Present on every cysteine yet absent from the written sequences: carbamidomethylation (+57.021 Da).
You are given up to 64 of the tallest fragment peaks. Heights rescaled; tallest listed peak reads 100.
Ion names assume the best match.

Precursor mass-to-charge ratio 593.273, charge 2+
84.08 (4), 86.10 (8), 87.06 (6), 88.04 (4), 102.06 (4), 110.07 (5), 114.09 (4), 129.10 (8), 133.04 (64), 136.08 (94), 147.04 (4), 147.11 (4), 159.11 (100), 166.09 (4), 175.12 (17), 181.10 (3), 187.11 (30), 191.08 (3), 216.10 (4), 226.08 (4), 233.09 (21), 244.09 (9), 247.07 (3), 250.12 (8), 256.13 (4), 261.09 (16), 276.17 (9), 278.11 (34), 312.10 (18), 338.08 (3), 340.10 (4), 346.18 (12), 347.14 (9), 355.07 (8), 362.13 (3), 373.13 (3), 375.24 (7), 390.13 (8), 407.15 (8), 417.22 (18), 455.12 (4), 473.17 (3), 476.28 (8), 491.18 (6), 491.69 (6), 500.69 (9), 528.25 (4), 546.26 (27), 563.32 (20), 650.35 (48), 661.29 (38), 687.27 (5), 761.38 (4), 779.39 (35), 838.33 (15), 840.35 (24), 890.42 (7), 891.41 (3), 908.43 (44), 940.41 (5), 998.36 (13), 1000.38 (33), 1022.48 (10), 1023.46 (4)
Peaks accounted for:
* 175.12 = y1 +R
* 276.17 = y2 +T
* 375.24 = y3 +V
* 476.28 = y4 +T
* 563.32 = y5 +S
* 650.35 = y6 +S
* 779.39 = y7 +E
* 908.43 = y8 +E
* 1022.48 = y9 +N
* 278.11 = b2 +YN
* 407.15 = b3 +E
* 761.38 = y7-H2O
* 890.42 = y8-H2O
* 891.41 = y8-NH3
* 261.09 = b2-NH3
* 390.13 = b3-NH3
* 250.12 = a2
* 373.13 = internal NEE
* 87.06 = N immonium
* 102.06 = E immonium
* 136.08 = Y immonium
Interpretation: YNEESSTVTR, almost certain, 99%
Formula: C48H76N14O21
Calculated monoisotopic mass: 1184.5309 Da
Matched intensity: 41%
Cleavages seen: 9 of 9
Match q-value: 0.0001
Order not fixed by the main ion series: none

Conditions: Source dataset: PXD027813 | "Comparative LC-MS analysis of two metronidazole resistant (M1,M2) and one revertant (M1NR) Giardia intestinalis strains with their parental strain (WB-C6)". Sample: Giardia lamblia ATCC 50803. Sample conditions: material: trophozoite cells; medium: TYI-S-33; strain: WB-C6; genotype: parental, metronidazole sensitive. The protease here was trypsin. The instrument was Q Exactive Plus, and the fragmentation method was HCD.